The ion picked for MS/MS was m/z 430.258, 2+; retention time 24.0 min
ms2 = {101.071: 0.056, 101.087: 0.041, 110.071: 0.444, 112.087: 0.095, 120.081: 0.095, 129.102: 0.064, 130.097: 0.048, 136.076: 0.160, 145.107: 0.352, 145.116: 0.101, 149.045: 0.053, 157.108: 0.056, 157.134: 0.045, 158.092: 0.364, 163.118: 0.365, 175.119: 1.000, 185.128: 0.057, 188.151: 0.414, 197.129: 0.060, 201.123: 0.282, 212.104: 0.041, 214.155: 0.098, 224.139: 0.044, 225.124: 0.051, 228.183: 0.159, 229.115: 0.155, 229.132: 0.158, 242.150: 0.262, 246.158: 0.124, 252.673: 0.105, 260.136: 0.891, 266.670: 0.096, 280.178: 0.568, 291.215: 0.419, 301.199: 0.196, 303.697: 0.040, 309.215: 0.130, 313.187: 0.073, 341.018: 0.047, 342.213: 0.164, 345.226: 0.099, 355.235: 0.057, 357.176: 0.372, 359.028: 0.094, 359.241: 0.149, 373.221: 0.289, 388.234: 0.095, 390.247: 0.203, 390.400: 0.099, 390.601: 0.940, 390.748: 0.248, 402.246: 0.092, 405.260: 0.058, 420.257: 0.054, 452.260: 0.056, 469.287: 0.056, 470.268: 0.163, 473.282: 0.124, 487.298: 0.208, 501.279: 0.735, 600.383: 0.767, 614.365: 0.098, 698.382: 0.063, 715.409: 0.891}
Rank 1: (itraq4)-DIGAIAR (45%) / (itraq4)-DLGALAR (45%)
I/L variants: identical fragment masses.
Annotation for the leading candidate: 112.087 Imm-R-NH3, 157.108 y1-H2O, 158.092 y1-NH3, 175.119 y1, 229.132 y2-NH3, 242.150 IGA internal, 246.158 y2, 260.136 b1, 313.187 GAIA internal, 342.213 y3-NH3, 345.226 a2, 355.235 IGAI internal, 359.241 y3, 373.221 b2, 402.246 a3, 470.268 y5-NH3, 473.282 a4, 487.298 y5, 501.279 b4, 600.383 y6, 614.365 b5

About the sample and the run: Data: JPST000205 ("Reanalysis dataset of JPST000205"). Source organism: Homo sapiens. Sample details: strain: HCT116; material: cells; health: colorectal cancer; itraq mix: metastatic clone (116, 117) vs non-metastatic parent clone (114, 115). The enzyme used for digestion was trypsin. Note that the instrument was LTQ Orbitrap Velos.